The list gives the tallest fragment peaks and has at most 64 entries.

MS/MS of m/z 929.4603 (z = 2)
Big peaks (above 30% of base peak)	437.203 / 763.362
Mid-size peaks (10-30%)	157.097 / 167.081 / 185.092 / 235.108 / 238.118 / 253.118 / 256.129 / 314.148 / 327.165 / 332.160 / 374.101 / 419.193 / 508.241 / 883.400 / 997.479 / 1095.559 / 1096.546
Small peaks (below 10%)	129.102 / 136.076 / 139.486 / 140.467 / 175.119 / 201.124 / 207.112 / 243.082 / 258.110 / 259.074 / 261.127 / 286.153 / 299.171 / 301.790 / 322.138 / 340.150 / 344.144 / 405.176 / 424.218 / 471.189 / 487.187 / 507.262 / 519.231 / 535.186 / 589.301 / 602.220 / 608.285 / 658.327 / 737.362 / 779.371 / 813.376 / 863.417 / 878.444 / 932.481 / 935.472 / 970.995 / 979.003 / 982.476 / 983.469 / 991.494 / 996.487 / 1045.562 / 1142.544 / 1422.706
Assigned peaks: 157.097 [int(PS-CO)]; 167.081 [int(PS-H2O)]; 185.092 [int(PS)]; 235.108 [y_2-H2O]; 238.118 [int(PSA-H2O)]; 253.118 [y_2]; 256.129 [int(PSA)]; 258.110 [int(QE)]; 261.127 [int(M(+15.99)I)]; 314.148 [int(PSF-H2O)]; 322.138 [y_3-H2O]; 327.165 [int(PSAA)]; 332.160 [int(PSF)]; 340.150 [y_3]; 405.176 [int(FQE)]; 419.193 [y_4-H2O]; 424.218 [int(PSAAP)]; 437.203 [y_4]; 507.262 [int(FM(+15.99)IV)]; 508.241 [y_5]; 589.301 [b_5]; 763.362 [y_8]; 883.400 [b_7]; 932.481 [b_8-CH4SO]; 996.487 [b_8]; 1095.559 [b_9]
Top hit: LAFQEFM(+15.99)IVPSAAPSFS, secure, 99%
Modified residues: oxidation on M7; Calculated monoisotopic mass: 1856.9019 Da; Precursor mass error: +2.2 ppm; Cleavages seen: 8 of 16; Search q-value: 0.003; Taxon: Sordaria macrospora; Precursor neutral mass: 1856.906 Da

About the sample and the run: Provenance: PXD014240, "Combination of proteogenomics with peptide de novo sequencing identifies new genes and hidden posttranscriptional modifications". This one is from Sordaria macrospora. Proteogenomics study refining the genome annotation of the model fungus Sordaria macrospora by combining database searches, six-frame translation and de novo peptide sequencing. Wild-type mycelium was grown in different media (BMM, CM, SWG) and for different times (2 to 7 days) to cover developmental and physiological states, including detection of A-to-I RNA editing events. Sample details: strain: R19027 (wild type); genotype: wild type; genome: PRJNA391581; material: mycelium; time: 7 days; medium: BMM liquid medium; method: trypsin digestion, pH 8. The digestion used trypsin.